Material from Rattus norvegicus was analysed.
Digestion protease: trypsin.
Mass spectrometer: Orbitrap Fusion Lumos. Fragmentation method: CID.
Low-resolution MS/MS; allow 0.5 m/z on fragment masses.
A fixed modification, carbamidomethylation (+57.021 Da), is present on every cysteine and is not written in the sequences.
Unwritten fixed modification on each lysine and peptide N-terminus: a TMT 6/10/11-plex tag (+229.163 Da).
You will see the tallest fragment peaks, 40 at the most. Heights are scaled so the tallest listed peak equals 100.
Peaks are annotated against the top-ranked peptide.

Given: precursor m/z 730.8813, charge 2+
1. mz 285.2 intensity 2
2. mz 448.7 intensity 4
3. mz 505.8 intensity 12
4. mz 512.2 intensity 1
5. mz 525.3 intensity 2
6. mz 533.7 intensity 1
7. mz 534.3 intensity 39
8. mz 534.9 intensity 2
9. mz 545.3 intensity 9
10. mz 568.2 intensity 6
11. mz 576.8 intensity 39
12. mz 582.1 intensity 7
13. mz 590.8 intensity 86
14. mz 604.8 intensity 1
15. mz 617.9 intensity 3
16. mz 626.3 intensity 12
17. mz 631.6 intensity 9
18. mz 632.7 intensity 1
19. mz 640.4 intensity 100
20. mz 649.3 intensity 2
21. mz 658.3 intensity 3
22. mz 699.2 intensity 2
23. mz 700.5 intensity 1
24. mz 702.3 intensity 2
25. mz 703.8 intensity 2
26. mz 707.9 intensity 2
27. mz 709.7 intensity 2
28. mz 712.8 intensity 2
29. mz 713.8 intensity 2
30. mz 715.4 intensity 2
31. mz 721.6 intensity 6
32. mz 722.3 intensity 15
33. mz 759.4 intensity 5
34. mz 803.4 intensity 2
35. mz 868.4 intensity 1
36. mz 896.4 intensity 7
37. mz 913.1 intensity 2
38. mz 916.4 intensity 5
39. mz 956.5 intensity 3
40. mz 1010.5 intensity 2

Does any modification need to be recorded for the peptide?
None to report.

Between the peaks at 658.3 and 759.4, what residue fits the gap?
Gap of 101.1 observed, consistent with residue mass 101.0 for threonine (T).

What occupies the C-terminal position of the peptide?
It is tyrosine (Y).

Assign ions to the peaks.
b6²⁺ 448.7
b7²⁺ 505.8
b8²⁺ 534.3
b3 545.3
b9²⁺ 590.8
b4-H2O or b10²⁺ 640.4
b4 658.3
y6 702.3
b5 759.4
b6 896.4
y8 916.4
b7 1010.5

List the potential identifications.
AEDITHNGIVY
Estimated probability: 99%

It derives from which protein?
Alpha-1-macroglobulin (A1m, Q63041), residues 645 to 655; number of other genes with the same peptide: 1.

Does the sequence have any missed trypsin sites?
None present.